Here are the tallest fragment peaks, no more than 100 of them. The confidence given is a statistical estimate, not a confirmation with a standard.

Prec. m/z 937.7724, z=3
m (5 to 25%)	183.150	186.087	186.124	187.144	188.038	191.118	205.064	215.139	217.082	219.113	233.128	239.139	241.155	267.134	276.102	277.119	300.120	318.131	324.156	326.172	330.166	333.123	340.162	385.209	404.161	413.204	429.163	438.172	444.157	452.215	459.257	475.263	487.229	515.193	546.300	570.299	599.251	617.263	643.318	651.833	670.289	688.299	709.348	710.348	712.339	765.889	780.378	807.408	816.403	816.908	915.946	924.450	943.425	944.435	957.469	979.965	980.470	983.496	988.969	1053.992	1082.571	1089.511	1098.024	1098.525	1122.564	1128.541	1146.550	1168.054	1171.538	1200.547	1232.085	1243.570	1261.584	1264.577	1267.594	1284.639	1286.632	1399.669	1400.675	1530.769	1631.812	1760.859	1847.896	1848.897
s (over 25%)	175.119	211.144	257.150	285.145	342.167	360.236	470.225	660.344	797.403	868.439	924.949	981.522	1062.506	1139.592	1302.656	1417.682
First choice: [Acetyl]-IEGAGM[Oxidation]AFESETIDYGTIAHNADGKR
ID confidence: 90%
Formula: C119H183N33O44S
Mass error: +4.8 ppm
Backbone bonds with an ion: 23 of 25
Fragment annotation: 175.119 = y1; 360.236 = y3; 475.263 = y4; 546.300 = y5; 660.344 = y6; 797.403 = y7; 868.439 = y8; 981.522 = y9; 1082.571 = y10; 1139.592 = y11; 570.299 = y11 2+; 1302.656 = y12; 651.833 = y12 2+; 1417.682 = y13; 709.348 = y13 2+; 1530.769 = y14; 765.889 = y14 2+; 1631.812 = y15; 1760.859 = y16; 1847.896 = y17; 924.450 = y17 2+; 988.969 = y18 2+; 1062.506 = y19 2+; 1098.024 = y20 2+; 1171.538 = y21 2+; 285.145 = b2; 342.167 = b3; 413.204 = b4; 470.225 = b5; 617.263 = b6; 688.299 = b7; 643.318 = y6-NH3; 780.378 = y7-NH3; 1122.564 = y11-NH3; 1284.639 = y12-H2O; 1399.669 = y13-H2O; 807.408 = y15-H2O 2+; 979.965 = y18-H2O 2+; 1053.992 = y19-NH3 2+; 1089.511 = y20-NH3 2+; 267.134 = b2-H2O; 324.156 = b3-H2O; 452.215 = b5-H2O; 599.251 = b6-H2O; 670.289 = b7-H2O; 257.150 = a2; 385.209 = a4; 186.087 = NA internal; 186.124 = GK internal; 187.144 = TI-CO internal; 191.118 = AF-CO internal; 205.064 = GM[Oxidation] internal; 215.139 = TI internal; 217.082 = ES internal; 219.113 = AF internal; 276.102 = AGM[Oxidation] internal; 277.119 = FE internal; 300.120 = SET-H2O internal; 318.131 = SET internal; 330.166 = TID internal; 333.123 = GAGM[Oxidation] internal; 438.172 = HNAD internal; 924.949 = y17 2+ iso1; 980.470 = y18-H2O 2+ iso1; 1098.525 = y20 2+ iso1; 1400.675 = y13-H2O iso1; 1848.897 = y17 iso1

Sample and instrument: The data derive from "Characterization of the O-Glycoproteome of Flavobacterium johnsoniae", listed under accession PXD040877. Organism of origin: Flavobacterium johnsoniae UW101. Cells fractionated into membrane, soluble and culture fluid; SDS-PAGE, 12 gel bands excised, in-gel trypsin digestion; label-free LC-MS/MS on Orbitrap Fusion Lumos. The sample: strain: UW101; extract: SDS-PAGE gel bands, trypsin digest. The enzyme used for digestion was trypsin. Note that the instrument was Orbitrap Fusion Lumos.